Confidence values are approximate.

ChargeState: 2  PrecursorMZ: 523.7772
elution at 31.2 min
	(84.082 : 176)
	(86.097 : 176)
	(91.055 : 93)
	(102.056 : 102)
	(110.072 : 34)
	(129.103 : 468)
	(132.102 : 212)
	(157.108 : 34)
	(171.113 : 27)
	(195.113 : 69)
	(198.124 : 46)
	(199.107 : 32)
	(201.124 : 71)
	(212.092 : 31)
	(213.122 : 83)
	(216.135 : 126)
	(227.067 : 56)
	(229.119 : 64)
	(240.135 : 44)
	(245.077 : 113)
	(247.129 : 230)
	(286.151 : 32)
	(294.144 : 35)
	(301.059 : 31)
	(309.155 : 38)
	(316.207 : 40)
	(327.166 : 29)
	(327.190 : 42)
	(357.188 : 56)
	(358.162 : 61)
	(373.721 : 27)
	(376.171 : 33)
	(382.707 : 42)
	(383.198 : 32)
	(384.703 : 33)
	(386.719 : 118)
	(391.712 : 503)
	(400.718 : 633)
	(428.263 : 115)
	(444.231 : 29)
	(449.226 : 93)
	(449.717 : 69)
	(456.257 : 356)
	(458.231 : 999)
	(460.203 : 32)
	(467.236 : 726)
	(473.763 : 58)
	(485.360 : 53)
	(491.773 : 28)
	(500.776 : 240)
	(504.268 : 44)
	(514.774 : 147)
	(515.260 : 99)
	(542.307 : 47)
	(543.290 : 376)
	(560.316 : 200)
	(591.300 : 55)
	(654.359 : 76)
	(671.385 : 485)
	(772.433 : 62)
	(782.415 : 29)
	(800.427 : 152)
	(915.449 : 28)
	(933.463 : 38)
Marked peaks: 132.102: y1 +L | 247.129: y2 +D | 376.171: y3 +E | 504.268: y4 +K | 591.300: y5 +S | 286.151: b2 +RE | 357.188: b3 +A | 456.257: b4 +V | 543.290: b5 +S | 671.385: b6 +K | 800.427: b7 +E | 400.718: b7++ | 915.449: b8 +D | 458.231: b8++ | 229.119: y2-H2O | 358.162: y3-H2O | 654.359: b6-NH3 | 327.190: b6-H2O++ | 782.415: b7-H2O | 391.712: b7-H2O++ | 449.226: b8-H2O++ | 449.717: b8-NH3++ | 428.263: a4 | 772.433: a7 | 514.774: parent-H2O++ | 515.260: parent-NH3++ | 171.113: int(AV) | 198.124: int(SK-H2O) | 216.135: int(SK) | 227.067: int(ED-H2O) | 245.077: int(ED) | 460.203: int(SKED) | 84.082: immonium K-NH3 | 86.097: immonium L/I | 102.056: immonium E
Top candidate: REAVSKEDL [secure, 99%]
PTMs: none | Calculated monoisotopic mass: 1045.5404 Da | Matched intensity: 68% | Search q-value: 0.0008 | Source protein: Pantothenate kinase 2, mitochondrial (PANK2, Q9BZ23) | Protein positions: 481-489 | Organism: Homo sapiens | Measured neutral mass: 1045.540 Da | Order not fixed by the main ion series: R1-E2

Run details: The sample material stems from Homo sapiens. The analysis was done without digesting the sample with a protease. Spectra were recorded on Q Exactive HF using HCD fragmentation.